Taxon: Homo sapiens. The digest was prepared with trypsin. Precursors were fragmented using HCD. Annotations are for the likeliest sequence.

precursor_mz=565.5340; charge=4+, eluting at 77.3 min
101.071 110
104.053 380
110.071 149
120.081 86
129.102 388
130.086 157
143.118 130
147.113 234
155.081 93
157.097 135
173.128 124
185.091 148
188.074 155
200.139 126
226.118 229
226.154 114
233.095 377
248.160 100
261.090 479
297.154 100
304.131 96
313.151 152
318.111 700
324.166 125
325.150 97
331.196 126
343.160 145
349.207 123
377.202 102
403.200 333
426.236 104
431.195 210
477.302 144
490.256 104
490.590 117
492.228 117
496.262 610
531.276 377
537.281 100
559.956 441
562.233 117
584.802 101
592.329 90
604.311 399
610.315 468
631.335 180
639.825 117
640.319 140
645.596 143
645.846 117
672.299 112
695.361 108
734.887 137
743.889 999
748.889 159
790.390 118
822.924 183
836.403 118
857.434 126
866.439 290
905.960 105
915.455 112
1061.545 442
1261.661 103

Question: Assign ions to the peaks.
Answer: y1 at 147.113, y2 at 248.160, y3 at 349.207, y4 at 477.302, y5 at 592.329, y7 at 836.403, y9 at 1061.545, y9++ at 531.276, y11 at 1261.661, y11++ at 631.335, y12++ at 695.361, y13++ at 743.889, y13+++ at 496.262, y15++ at 822.924, y16++ at 866.439, y17+++ at 610.315, b2 at 261.090, b3 at 318.111, b4 at 431.195, b7 at 672.299, y1-H2O at 129.102, y1-NH3 at 130.086, y3-H2O at 331.196, y13-H2O++ at 734.887, y16-H2O++ at 857.434, y17-H2O++ at 905.960, a2 at 233.095, a4 at 403.200, internal-PS-CO at 157.097, internal-PS at 185.091, internal-PQ at 226.118, internal-PK at 226.154, internal-PQS at 313.151, internal-PSGT at 343.160, internal-PQSL at 426.236, Imm-Q at 101.071, Imm-M at 104.053

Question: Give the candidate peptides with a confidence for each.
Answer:
  MEGLPSGTPQSLPKEDDKTTK (near certain, 99%)

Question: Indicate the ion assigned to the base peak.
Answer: You are looking at y13++ at m/z 743.889, which corresponds to the last 13 residues (PQSLPKEDDKTTK), charge 2+.

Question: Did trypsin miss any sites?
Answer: 2 found, after K14 and K18.

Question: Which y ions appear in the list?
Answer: y1, y2, y3, y4, y5, y7, y9, y11, y12, y13, y15, y16 and y17.

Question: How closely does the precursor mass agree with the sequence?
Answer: Compared with the calculated m/z (565.5348), the error amounts to -1.4 ppm.